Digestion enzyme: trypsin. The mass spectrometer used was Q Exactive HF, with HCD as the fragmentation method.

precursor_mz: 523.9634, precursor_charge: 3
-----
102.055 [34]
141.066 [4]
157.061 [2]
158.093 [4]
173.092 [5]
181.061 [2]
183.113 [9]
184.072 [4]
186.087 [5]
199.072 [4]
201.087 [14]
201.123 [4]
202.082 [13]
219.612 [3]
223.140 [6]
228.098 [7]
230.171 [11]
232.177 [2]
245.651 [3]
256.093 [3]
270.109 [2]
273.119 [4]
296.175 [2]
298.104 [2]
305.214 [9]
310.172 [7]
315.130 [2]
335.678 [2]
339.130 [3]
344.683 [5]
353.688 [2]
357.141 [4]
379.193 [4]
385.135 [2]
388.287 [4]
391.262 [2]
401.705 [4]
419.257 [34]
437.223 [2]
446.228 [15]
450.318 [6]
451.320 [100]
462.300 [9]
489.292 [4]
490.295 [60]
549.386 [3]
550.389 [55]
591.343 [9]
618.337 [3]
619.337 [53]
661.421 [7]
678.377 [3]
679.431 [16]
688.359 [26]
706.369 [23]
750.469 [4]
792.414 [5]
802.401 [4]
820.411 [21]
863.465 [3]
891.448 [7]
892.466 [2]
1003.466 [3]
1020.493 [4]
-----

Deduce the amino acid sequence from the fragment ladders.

The precursor is at m/z 523.9634, its charge is 3+, and its neutral mass is 1568.868 Da.

y ladder, starting at 19.018 for water plus a proton, read from the C-terminus:
y1 451.320: +432.302 = K(+304.21)
y2 550.389: +99.069 = V
y3 679.431: +129.042 = E
y4 750.469: +71.038 = A
From the last y ion to the whole peptide (MH+): 819.41 = a gap of unknown composition

In the b series, reading runs from the N-terminus and begins at a proton (1.007):
b1 419.257: +418.250 = N with the terminal +304.21
b2 490.295: +71.038 = A
b3 619.337: +129.042 = E
b4 706.369: +87.032 = S
b5 820.411: +114.042 = N
b6 891.448: +71.037 = A
b7 1020.493: +129.045 = E
MH+ less water exceeds the last b ion by 531.37, corresponding to possibly K(+304.21) + V

The spectrum is assigned to (+304.21)-NAESNAEVK(+304.21), calculated mass 1568.866 Da.

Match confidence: almost certain
What each peak is:
102.055  imm(E)
158.093  NA-28 internal
173.092  AE-28 internal
184.072  SN-18 internal
186.087  NA internal
201.087  AE internal
202.082  SN internal
273.119  SNA internal
305.214  tag ion
315.130  NAE internal
391.262  a1
419.257  b1
451.320  y1
462.300  a2
490.295  b2
550.389  y2
591.343  a3
619.337  b3
661.421  y3-18
678.377  a4
679.431  y3
688.359  b4-18
706.369  b4
750.469  y4
792.414  a5
802.401  b5-18
820.411  b5
891.448  b6
1003.466  b7-17
1020.493  b7